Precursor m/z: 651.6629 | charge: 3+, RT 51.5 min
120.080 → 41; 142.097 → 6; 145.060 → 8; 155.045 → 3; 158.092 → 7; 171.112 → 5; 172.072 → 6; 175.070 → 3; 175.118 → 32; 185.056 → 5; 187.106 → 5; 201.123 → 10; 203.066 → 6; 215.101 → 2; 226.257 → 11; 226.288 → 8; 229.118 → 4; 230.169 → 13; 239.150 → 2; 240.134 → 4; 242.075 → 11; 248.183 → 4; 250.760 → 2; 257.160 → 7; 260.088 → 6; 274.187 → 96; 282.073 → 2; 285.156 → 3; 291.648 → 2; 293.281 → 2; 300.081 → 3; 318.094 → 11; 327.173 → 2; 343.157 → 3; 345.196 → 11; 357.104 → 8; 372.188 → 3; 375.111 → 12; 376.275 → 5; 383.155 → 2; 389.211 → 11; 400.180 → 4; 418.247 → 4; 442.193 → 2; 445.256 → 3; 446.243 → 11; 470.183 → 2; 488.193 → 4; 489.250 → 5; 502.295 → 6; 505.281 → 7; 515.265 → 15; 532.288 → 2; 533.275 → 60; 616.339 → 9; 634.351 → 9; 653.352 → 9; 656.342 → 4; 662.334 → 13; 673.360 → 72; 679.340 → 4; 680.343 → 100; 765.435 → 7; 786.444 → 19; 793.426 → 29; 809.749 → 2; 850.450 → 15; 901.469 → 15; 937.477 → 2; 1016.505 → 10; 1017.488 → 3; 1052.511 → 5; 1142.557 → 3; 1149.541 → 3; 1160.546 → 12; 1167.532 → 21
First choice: (+229.16)-DTSFLGSDDIGNIDVR
Chance of being right: 0.99
Formula: C80[13C]4H134N21[15N]O31 | Error: -1.1 ppm | Matched intensity: 87% | Cleavages seen: 15 of 15 | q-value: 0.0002 | Organism: Homo sapiens
Fragment ions: 680.34 = b4; 274.19 = y2; 673.36 = y6; 533.28 = b3; 120.08 = Imm-F; 175.12 = y1; 793.43 = b5; 1167.53 = b9; 786.44 = y7; 901.47 = y8; 515.27 = b3-H2O; 850.45 = b6; 230.17 = intact tag; 662.33 = b4-H2O; 375.11 = int GSDD; 1160.55 = y11; 389.21 = y3; 446.24 = b2; 345.20 = b1; 242.08 = int GSD-H2O; 318.09 = int SDD; 1016.51 = y9; 201.12 = int DI-CO; 616.34 = y5; 145.06 = int GS; 257.16 = y2-NH3; 765.44 = a5; 158.09 = y1-NH3; 505.28 = a3; 260.09 = int GSD; 172.07 = int GN; 203.07 = int SD; 502.30 = y4; 187.11 = int DV-CO; 171.11 = int LG; 1052.51 = b8; 185.06 = int SD-H2O; 229.12 = int DI; 400.18 = int DIGN; 418.25 = a2; 285.16 = int IGN; 300.08 = int SDD-H2O; 175.07 = int SD-CO; 372.19 = y3-NH3; 343.16 = int NID; 215.10 = int DV; 937.48 = b7

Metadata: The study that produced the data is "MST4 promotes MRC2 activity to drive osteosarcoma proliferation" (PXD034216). The biological material was derived from Homo sapiens. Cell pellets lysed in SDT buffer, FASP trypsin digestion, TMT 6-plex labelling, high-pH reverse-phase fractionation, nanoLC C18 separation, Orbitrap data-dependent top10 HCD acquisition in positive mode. Experimental condition: strain: SaOS-2; material: osteosarcoma cells; tmt mix: MST4 overexpression and empty vector control, three replicates each. Protease used: trypsin. Peptides were fragmented with HCD and the spectra were recorded on Orbitrap Fusion.